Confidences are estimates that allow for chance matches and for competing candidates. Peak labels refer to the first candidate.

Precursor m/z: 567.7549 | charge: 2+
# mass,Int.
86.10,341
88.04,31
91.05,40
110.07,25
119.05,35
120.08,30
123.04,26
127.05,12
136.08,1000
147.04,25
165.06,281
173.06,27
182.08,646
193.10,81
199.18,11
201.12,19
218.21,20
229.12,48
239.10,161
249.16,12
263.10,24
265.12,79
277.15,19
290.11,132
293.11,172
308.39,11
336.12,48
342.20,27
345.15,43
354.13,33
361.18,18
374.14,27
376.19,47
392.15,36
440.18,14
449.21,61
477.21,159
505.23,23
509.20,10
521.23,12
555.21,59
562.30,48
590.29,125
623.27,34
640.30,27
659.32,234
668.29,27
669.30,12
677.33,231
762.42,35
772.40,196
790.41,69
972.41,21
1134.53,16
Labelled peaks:
182.08	y1
239.10	y2
354.13	y3
293.11	b2
440.18	b3
555.21	b4
668.29	b5
336.12	y3-H2O
677.33	y6-H2O
265.12	a2
640.30	a5
173.06	internal DG
201.12	internal DL-CO
229.12	internal DL
263.10	internal FD
342.20	internal DLI
374.14	internal EFD-H2O
376.19	internal FDL
392.15	internal EFD
505.23	internal EFDL
86.10	imm(L/I)
88.04	imm(D)
120.08	imm(F)
136.08	imm(Y)
Proposed peptide: YEFDLIDGY (very strong, 99%)
PTMs: none
Formula: C54H71N9O18
Theoretical neutral mass: 1133.4917 Da
Mass error: +3.1 ppm
Bond coverage: 7 of 8
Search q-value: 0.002
Source protein: Lanosterol 14-alpha demethylase (CYP51A1, Q16850)
Measured neutral mass: 1133.495 Da
Stretches of unproven order: Y1-E2

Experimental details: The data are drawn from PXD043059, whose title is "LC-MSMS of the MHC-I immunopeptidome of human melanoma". Source organism: Homo sapiens. Sample details: extract: MHC class I immunoprecipitated peptides. The analysis was done without digesting the sample with a protease. Instrument = orbitrap.